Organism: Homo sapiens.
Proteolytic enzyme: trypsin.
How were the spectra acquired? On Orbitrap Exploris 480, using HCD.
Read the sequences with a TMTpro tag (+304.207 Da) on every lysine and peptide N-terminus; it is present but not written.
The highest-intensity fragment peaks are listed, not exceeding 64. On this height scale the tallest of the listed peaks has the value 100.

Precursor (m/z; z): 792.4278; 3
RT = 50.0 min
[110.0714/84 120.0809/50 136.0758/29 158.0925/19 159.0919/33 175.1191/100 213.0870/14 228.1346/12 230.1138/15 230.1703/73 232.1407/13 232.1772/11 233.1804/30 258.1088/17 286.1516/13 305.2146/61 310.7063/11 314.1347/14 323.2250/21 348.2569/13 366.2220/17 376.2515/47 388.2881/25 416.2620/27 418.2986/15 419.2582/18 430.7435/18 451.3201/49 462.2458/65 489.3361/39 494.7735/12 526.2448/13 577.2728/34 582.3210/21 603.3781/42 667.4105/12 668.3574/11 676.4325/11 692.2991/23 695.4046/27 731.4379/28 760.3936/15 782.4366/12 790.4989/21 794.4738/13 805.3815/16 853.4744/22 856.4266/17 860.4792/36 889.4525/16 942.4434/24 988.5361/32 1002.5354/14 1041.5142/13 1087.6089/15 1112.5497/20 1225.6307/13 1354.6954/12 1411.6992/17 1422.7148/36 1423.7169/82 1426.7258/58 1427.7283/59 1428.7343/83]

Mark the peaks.
y1 175.1191; y4 526.2448; b1 376.2515; b2 489.3361; b3 603.3781; b4 731.4379; b5 860.4792; b6 988.5361; b7 1087.6089; y1-NH3 158.0925; y4-CH4SO 462.2458; a1 348.2569; H immonium 110.0714; F immonium 120.0809; intact tag 305.2146

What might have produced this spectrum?
ALNQEQVIAVHIDNGFM[+15.9949]R
Probability: 90%

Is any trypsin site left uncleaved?
No.

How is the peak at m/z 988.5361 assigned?
At m/z 988.5361: b6, corresponding to the first 6 residues (ALNQEQ), charge 1+.

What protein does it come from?
GMP synthase [glutamine-hydrolyzing] (GMPS, P49915), residues 259 to 276.